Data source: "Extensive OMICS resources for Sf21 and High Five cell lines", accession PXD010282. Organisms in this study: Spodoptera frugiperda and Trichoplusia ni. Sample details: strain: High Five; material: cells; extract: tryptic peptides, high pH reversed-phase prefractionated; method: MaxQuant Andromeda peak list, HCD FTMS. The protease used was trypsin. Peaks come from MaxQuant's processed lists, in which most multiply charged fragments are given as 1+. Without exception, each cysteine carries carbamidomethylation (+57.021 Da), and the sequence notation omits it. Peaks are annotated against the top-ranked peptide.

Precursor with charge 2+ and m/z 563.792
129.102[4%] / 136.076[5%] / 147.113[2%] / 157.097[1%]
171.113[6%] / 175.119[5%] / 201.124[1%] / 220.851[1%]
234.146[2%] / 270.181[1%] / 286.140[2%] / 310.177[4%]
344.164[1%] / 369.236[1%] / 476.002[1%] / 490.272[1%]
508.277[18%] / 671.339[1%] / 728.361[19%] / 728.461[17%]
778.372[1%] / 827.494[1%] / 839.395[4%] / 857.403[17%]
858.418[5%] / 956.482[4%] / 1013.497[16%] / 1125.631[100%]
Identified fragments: 147.11 = y1 +K, 310.18 = y2 +Y, 508.28 = y4 +PT, 671.34 = y5 +Y, 728.36 = y6 +G, 857.40 = y7 +E, 956.48 = y8 +V, 1013.50 = y9 +G, 171.11 = b2 +LG, 270.18 = b3 +V, 129.10 = y1-H2O, 490.27 = y4-H2O, 839.40 = y7-H2O, 157.10 = internal-GV, 286.14 = internal-GVE, 136.08 = immonium Y
Peptide call: LGVEGYPTYK
Confidence in the match: 99%
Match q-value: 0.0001; Neutral mass: 1125.569 Da; Order not fixed by the main ion series: P7-T8